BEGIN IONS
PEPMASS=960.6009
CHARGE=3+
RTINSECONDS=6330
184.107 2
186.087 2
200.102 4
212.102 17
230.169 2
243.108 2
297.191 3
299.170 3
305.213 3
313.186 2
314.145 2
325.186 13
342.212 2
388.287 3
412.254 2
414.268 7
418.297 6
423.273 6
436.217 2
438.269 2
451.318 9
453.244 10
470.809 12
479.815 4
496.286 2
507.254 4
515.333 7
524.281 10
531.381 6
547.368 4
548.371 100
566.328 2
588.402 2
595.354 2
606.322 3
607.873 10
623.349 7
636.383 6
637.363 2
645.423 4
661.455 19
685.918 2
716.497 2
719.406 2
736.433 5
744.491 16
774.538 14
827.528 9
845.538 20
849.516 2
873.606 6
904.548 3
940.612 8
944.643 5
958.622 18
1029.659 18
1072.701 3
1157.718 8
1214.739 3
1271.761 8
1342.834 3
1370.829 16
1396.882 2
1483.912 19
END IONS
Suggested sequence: (tmtpro)-LLGGVTIAQGGVLPNIQAVLLPK(tmtpro)
ID confidence: almost certain
Mods: a TMTpro tag on the N-terminus and a TMTpro tag on K23
Chemical formula: C121[13C]14H233N29[15N]4O34
Calculated monoisotopic mass: 2878.7869 Da
Share of listed intensity explained: 80%
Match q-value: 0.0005
Observed mass: 2878.781 Da
Annotation: 184.107 [int(PN-CO)], 186.087 [int(QG)], 200.102 [int(AQ)], 212.102 [int(PN)], 243.108 [int(QGG)], 299.170 [int(QAV)], 305.213 [intact tag], 313.186 [int(IAQ)], 314.145 [int(AQGG)], 325.186 [int(LPN)], 412.254 [int(IQAV)], 418.297 [b1], 438.269 [int(LPNI)], 451.318 [y1], 453.244 [int(PNIQ)], 524.281 [int(PNIQA)], 531.381 [b2], 548.371 [y2], 588.402 [b3], 623.349 [int(PNIQAV)], 645.423 [b4], 661.455 [y3], 716.497 [a5], 744.491 [b5], 774.538 [y4], 827.528 [b6-H2O], 845.538 [b6], 873.606 [y5], 940.612 [b7-H2O], 944.643 [y6], 958.622 [b7], 1029.659 [b8], 1072.701 [y7], 1157.718 [b9], 1214.739 [b10], 1271.761 [b11], 1342.834 [a12], 1370.829 [b12], 1396.882 [y10], 1483.912 [b13]

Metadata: The sample derives from Homo sapiens. Digest: trypsin. How were the spectra acquired? On Orbitrap Exploris 480, using HCD.